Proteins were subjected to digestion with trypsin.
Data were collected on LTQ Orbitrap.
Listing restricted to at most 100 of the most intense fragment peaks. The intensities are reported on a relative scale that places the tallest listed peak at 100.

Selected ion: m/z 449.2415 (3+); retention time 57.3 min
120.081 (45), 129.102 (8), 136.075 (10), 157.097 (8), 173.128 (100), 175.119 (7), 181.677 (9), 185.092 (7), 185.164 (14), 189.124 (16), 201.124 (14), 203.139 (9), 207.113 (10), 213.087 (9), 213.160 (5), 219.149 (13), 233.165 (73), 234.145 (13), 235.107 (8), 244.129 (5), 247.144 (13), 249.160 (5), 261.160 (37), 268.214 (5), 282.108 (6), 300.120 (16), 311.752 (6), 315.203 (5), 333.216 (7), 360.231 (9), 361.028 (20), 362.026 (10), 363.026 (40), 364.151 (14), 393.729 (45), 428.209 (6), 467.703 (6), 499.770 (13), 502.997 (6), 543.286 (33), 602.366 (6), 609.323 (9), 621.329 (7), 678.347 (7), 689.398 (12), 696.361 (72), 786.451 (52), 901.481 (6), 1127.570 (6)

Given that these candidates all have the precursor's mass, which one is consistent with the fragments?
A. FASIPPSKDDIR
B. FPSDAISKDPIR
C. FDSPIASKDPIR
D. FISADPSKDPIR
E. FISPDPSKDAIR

It is E, FISPDPSKDAIR. In terms of matched b and y ions, the counts are 1 for A, 1 for B, 3 for C, 4 for D and 9 for E.

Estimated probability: 99%
Marked peaks: a2 233.165, y7 786.451, imm. F 120.081, y7(2+) 393.729, b2 261.160, y10(2+) 543.286, int(SPD) 300.120, y9(2+) 499.770, y6 689.398, y1 175.119, y8 901.481, y5 602.366, int(SPD-H2O) 282.108